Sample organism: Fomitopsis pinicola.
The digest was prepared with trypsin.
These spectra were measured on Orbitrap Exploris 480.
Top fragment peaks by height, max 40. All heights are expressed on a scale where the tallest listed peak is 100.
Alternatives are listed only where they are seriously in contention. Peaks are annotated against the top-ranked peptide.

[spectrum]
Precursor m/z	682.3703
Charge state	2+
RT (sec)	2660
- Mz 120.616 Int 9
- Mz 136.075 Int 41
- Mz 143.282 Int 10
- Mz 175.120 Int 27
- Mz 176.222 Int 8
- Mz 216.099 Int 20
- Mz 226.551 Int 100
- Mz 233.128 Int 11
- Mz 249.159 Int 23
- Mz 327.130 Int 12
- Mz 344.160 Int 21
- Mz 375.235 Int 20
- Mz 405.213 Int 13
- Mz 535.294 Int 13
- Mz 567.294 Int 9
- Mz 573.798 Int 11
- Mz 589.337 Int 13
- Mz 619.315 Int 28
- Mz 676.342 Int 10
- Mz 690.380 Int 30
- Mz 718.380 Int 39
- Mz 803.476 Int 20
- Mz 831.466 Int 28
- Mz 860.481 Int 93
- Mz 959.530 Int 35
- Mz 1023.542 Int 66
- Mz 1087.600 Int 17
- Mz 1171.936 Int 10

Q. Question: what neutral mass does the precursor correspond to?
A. It is 1362.726 Da, since (m/z − 1.00728) × 2 gives that value.

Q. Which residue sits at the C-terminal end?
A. Residue: arginine (R).

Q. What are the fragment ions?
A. y1 +R = 175.12; y6 = 619.32; y7 +V = 718.38; y8 +L = 831.47; y9 +Q = 959.53; y10 +Q = 1087.60; b3 +YLQ = 405.21; y10-H2O(2+) = 535.29; a2 = 249.16; immonium Y = 136.08

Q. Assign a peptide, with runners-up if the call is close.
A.
  YLQQLVSAQASR (firm)